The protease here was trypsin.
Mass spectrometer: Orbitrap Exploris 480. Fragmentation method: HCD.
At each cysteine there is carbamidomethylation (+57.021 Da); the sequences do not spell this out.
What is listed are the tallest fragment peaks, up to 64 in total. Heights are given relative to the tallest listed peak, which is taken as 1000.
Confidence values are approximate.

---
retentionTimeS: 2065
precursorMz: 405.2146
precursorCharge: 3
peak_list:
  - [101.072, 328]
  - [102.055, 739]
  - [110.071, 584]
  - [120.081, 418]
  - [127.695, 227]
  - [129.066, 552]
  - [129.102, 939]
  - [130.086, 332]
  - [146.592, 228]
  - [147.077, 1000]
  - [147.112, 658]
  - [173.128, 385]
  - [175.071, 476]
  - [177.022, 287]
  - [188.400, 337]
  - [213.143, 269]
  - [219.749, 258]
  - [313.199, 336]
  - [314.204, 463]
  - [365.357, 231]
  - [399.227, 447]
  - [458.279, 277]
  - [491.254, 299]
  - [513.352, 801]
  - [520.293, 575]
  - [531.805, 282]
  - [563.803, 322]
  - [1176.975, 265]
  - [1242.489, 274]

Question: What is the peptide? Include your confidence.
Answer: SSLEHM[+15.9949]PLRK (confidence 99%)

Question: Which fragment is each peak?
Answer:
102.055: imm(E)
110.071: imm(H)
129.102: y(1)-H2O
130.086: y(1)-NH3
147.077: a(2)
147.112: y(1)
175.071: b(2)
399.227: y(6)++
513.352: y(4)
520.293: y(8)++
531.805: y(9)-CH4SO++
563.803: y(9)++

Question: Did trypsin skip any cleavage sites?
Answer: Yes, 1; the enzyme did not cut after R9.

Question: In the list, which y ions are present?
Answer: y1, y4, y6, y8 and y9.

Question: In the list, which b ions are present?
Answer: b2.

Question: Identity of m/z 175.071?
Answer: The ion observed at m/z 175.071 is b(2). It represents the first 2 residues (SS), charge 1+.